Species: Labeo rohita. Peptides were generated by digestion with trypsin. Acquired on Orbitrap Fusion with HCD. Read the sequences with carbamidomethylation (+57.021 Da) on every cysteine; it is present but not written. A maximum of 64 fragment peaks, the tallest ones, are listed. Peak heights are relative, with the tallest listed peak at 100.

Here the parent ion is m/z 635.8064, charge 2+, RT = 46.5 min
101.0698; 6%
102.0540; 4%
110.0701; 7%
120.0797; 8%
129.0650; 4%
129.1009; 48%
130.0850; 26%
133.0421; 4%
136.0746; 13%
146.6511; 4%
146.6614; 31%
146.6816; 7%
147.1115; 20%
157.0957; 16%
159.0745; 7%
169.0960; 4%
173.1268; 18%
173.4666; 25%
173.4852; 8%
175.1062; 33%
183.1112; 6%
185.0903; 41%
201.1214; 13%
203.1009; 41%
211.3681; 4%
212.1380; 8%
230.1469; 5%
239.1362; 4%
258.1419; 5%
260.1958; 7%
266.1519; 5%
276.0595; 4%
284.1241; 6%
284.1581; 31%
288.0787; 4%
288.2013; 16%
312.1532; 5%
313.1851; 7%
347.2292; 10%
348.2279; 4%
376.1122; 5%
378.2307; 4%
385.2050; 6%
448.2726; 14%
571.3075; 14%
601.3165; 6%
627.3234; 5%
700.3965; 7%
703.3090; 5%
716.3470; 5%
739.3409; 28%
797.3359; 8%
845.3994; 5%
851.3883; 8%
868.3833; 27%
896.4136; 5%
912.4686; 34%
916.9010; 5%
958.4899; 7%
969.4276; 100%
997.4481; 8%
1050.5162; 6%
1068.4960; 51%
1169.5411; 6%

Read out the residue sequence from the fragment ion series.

Charge 2+ and m/z 635.8064 put the neutral mass of the precursor at 1269.598 Da.

Here is the y series, read from the C-terminus and starting from water plus a proton (19.018):
y1 147.1115: +128.0937 = K
y2 260.1958: +113.0843 = L/I
y3 347.2292: +87.0334 = S
y4 448.2726: +101.0434 = T
y6 739.3409: +291.0683 = a gap that may be C(+57.02) + M (this step gives no order)
y7 868.3833: +129.0424 = E
y8 969.4276: +101.0443 = T
y9 1068.4960: +99.0684 = V
y10 1169.5411: +101.0451 = T
Last y -> MH+ (whole peptide): 101.06 = T

Putting the steps together: TTVTE[291.0683 Da]TSLK. This is not a full sequence. Leu and Ile weigh the same, so both are written L.

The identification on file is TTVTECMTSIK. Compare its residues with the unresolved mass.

C[Carbamidomethyl]M accounts for the 291.0683 gap (calc. 291.071).
Whole peptide: calculated 1269.594 Da, measured 1269.598.

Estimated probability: 99%
Peaks accounted for:
  969.4276 y8
  1068.4960 y9
  129.1009 y1-H2O
  185.0903 b2-H2O
  203.1009 b2
  175.1062 a2
  284.1581 b3-H2O
  739.3409 y6
  868.3833 y7
  130.0850 y1-NH3
  147.1115 y1
  173.1268 int(TV-CO)
  448.2726 y4
  201.1214 int(TV)
  347.2292 y3
  260.1958 y2
  183.1112 int(TV-H2O)
  385.2050 b4-H2O
  1169.5411 y10
  102.0540 immonium E
  133.0421 immonium C(cam)